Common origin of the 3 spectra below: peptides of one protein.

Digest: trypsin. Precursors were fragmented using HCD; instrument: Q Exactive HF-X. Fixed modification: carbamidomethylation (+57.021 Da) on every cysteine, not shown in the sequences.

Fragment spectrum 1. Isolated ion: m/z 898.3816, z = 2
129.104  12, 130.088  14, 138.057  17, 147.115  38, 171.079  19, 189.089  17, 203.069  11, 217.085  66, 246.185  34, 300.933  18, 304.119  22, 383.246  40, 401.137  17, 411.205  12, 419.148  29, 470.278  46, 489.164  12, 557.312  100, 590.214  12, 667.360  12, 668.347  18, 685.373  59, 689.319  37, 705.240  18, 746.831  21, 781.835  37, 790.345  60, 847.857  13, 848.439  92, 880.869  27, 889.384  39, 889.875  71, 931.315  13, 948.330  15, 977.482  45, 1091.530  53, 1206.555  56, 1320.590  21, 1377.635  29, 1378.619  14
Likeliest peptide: TDSDGNDNEYQSSHVK
Match confidence: secure
Fragment assignments: 129.104 (y1-H2O+) | 130.088 (y1-NH3+) | 147.115 (y1+) | 189.089 (a2+) | 203.069 (int DS) | 217.085 (b2+) | 246.185 (y2+) | 304.119 (b3+) | 383.246 (y3+) | 401.137 (b4-H2O+) | 411.205 (int SSHV) | 419.148 (b4+) | 470.278 (y4+) | 557.312 (y5+) | 590.214 (b6+) | 667.360 (y6-H2O+) | 668.347 (y6-NH3+) | 685.373 (y6+) | 689.319 (y12++) | 705.240 (b7+) | 746.831 (y13++) | 781.835 (y14-NH3++) | 790.345 (y14++) | 847.857 (y15++) | 848.439 (y7+) | 889.384 (prec-H2O++) | 889.875 (prec-NH3++) | 948.330 (b9+) | 977.482 (y8+) | 1091.530 (y9+) | 1206.555 (y10+) | 1320.590 (y11+)

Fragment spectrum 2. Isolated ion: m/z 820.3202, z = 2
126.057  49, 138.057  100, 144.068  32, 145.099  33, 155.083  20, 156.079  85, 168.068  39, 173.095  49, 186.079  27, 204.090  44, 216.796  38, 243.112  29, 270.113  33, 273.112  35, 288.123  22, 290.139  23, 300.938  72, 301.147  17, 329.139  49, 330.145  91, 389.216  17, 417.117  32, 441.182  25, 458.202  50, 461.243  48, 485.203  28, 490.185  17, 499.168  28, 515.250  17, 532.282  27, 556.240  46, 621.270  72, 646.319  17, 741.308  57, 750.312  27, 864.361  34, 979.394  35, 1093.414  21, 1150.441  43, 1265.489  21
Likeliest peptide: ATDSDGNDNEYQSSH
Match confidence: secure
Fragment assignments: 145.099 (a2+) | 155.083 (b2-H2O+) | 156.079 (y1+) | 173.095 (b2+) | 243.112 (y2+) | 270.113 (b3-H2O+) | 288.123 (b3+) | 330.145 (y3+) | 441.182 (y4-NH3+) | 458.202 (y4+) | 490.185 (b5+) | 621.270 (y5+) | 750.312 (y6+) | 864.361 (y7+) | 979.394 (y8+) | 1150.441 (y10+) | 1265.489 (y11+)

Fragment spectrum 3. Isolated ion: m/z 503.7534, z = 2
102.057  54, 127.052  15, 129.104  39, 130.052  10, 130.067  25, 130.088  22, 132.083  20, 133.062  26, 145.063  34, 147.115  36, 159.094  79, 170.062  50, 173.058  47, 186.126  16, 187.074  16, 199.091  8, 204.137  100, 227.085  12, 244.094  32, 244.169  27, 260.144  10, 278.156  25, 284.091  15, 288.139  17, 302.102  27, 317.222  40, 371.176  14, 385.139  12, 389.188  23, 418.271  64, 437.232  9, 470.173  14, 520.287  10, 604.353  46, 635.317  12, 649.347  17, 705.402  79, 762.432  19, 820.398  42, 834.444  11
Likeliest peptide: N(deam)GETWTIGK
Match confidence: secure
Fragment assignments: 102.057 (immonium E) | 129.104 (y1-H2O+) | 130.088 (y1-NH3+) | 145.063 (a2+) | 147.115 (y1+) | 159.094 (immonium W) | 173.058 (b2+) | 186.126 (y2-H2O+) | 187.074 (int GE) | 204.137 (y2+) | 260.144 (int TW-CO) | 284.091 (b3-H2O+) | 288.139 (int TW) | 302.102 (b3+) | 317.222 (y3+) | 371.176 (int TWT-H2O) | 385.139 (b4-H2O+) | 389.188 (int TWT) | 418.271 (y4+) | 437.232 (y8-H2O++) | 604.353 (y5+) | 705.402 (y6+) | 834.444 (y7+)

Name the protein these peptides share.
YopX protein domain-containing protein (RAK27_17645, A0AAW9KEC1, Carnobacterium maltaromaticum).

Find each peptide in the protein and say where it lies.
NGETWTIGK (14-22), ATDSDGNDNEYQSSH (119-133), TDSDGNDNEYQSSHVK (120-135).

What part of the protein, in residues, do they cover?
26 of 157 amino acid residues (17%).